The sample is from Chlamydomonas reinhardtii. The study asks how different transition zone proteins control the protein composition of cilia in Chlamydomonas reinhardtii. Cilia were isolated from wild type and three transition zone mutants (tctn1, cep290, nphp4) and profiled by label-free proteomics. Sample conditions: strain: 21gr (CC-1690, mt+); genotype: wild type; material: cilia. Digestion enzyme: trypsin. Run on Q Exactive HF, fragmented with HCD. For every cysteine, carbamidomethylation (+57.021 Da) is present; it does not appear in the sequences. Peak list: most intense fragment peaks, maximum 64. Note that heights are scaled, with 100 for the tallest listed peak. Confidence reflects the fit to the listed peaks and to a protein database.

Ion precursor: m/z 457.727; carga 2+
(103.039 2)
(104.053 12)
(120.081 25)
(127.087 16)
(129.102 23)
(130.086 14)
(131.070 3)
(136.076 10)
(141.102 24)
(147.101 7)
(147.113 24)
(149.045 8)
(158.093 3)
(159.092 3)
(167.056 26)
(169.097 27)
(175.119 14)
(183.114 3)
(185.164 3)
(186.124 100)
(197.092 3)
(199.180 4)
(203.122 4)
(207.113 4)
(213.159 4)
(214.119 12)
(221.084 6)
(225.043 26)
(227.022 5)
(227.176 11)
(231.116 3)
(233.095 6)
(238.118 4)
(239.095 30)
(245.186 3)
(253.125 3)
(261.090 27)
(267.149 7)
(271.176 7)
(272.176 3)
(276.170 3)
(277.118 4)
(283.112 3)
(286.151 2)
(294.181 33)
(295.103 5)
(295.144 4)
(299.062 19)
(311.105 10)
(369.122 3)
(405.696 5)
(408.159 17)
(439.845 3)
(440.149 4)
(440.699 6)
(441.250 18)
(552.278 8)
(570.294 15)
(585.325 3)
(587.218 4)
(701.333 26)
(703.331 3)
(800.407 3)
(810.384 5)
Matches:
- NVMEFFK - firm
Formula: C43H63N9O11S | Calculated mass: 913.4368 Da | Matched intensity: 54% | Backbone bonds with an ion: 6 of 6 | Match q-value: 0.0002 | Stretches of unproven order: none
Marked peaks:
* 104.053 = imm(M)
* 120.081 = imm(F)
* 129.102 = y1-H2O
* 130.086 = y1-NH3
* 147.113 = y1
* 186.124 = a2
* 197.092 = b2-NH3
* 203.122 = internal VM-CO
* 214.119 = b2
* 231.116 = internal VM
* 233.095 = internal ME-CO
* 261.090 = internal ME
* 267.149 = internal FF-CO
* 276.170 = y2-H2O
* 277.118 = internal EF
* 294.181 = y2
* 295.144 = internal FF
* 408.159 = internal MEF
* 441.250 = y3
* 552.278 = y4-H2O
* 570.294 = y4
* 701.333 = y5
* 800.407 = y6